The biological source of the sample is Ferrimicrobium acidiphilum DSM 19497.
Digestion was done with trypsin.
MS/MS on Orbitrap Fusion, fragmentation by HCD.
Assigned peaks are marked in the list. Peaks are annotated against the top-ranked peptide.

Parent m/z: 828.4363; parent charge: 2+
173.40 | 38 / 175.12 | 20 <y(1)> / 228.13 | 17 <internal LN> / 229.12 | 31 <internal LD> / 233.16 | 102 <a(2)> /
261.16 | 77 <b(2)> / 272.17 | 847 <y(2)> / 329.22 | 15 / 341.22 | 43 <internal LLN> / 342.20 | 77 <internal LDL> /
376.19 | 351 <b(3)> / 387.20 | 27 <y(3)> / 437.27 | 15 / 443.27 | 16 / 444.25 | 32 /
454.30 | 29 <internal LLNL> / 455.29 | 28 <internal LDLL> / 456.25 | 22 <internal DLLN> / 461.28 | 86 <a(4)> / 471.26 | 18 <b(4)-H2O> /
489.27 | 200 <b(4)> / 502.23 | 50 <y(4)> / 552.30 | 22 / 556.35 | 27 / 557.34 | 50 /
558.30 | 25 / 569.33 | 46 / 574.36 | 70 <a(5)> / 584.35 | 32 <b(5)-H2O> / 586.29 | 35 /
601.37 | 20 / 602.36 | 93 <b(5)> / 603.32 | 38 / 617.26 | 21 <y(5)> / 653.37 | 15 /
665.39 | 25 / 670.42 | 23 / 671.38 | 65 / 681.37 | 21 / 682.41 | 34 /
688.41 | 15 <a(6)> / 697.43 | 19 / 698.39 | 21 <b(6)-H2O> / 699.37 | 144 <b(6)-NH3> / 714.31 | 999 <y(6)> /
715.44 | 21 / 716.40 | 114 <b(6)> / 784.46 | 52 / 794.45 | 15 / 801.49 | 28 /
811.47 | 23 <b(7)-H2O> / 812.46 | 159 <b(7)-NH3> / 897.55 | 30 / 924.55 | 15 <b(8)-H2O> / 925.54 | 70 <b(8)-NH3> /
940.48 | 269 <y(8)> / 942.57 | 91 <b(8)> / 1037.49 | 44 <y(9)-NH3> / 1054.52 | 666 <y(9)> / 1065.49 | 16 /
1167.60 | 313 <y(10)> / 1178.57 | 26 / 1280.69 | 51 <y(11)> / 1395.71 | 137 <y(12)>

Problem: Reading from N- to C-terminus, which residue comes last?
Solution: Arginine (R)

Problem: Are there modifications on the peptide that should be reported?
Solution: No, nothing to report.

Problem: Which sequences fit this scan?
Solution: FLDLLNLLPDDDPR (very strong, 99%)